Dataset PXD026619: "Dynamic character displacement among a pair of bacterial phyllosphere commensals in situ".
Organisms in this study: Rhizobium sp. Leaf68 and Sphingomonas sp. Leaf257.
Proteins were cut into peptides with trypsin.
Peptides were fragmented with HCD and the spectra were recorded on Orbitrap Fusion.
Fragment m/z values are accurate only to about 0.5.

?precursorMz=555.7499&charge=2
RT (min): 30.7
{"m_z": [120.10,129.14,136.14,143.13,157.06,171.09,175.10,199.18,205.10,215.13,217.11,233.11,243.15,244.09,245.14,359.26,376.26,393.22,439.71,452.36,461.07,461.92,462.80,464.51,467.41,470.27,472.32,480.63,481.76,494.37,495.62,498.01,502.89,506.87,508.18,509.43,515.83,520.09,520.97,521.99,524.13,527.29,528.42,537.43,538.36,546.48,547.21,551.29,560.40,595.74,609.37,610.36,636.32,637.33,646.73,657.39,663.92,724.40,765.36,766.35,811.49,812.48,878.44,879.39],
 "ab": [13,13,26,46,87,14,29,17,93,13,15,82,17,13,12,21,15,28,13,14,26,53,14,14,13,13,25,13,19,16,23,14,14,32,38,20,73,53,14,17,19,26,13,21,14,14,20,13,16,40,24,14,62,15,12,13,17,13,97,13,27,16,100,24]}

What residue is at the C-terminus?
Arginine, written R.

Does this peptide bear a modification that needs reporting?
Negative.

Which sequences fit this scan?
TMIEQDMSR
Match probability: 99%

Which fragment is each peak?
{"y1-H2O": 157.06, "y1": 175.10, "a2": 205.10, "b2-H2O": 215.13, "b2": 233.11, "y3": 393.22, "y7^2": 439.71, "y4": 508.18, "y5": 636.32, "y5 13C": 637.33, "y6": 765.36, "y6 13C": 766.35, "y7": 878.44, "y7 13C": 879.39}

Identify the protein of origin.
Putative pre-16S rRNA nuclease (ruvX, A0A7Y7UP31, Sphingomonas sanguinis), residues 120 to 128 (shared; other genes: 3).

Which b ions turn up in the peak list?
b2.